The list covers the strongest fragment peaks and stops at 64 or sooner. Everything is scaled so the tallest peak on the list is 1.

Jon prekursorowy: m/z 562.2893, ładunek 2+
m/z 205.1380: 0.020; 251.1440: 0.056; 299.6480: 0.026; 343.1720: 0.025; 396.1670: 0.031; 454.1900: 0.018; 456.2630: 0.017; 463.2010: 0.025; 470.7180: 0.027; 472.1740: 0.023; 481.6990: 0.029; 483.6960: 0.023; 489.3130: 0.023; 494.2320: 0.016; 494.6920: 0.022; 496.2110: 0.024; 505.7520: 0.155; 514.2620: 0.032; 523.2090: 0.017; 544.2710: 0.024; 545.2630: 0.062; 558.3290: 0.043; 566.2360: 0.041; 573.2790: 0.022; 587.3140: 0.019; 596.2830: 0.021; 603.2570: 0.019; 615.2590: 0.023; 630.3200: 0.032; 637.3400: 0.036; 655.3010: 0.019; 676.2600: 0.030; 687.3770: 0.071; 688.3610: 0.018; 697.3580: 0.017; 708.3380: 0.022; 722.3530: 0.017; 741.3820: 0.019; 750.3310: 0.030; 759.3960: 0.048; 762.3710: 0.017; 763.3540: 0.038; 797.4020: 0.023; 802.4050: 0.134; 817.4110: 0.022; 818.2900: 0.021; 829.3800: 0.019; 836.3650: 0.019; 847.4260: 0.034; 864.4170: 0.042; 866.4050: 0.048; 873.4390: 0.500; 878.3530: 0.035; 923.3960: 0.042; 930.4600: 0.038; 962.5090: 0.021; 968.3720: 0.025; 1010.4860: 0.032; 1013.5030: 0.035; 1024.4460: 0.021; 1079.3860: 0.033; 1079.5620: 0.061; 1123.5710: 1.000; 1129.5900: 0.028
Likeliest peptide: LHADEAALQR
Certainty: 0.99
Modified residues: none
Elemental formula: C47H78N16O16
Error: -12.6 ppm
Matched intensity: 27%
Cleavages seen: 6 of 9
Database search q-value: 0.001
Taxon: Periconia digitata
Observed mass: 1122.564 Da
Fragment assignments:
m/z 873.4390: y8
m/z 505.7520: y9^2
m/z 802.4050: y7
m/z 687.3770: y6
m/z 558.3290: y5
m/z 1010.4860: y9
m/z 708.3380: b7

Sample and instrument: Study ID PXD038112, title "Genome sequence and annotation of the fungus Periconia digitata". Organism(s): Periconia digitata. Conditions of this sample: strain: Y3 (CNCM I-4278); material: mycelium. The digestion used trypsin. What were the spectra measured on? timsTOF Pro.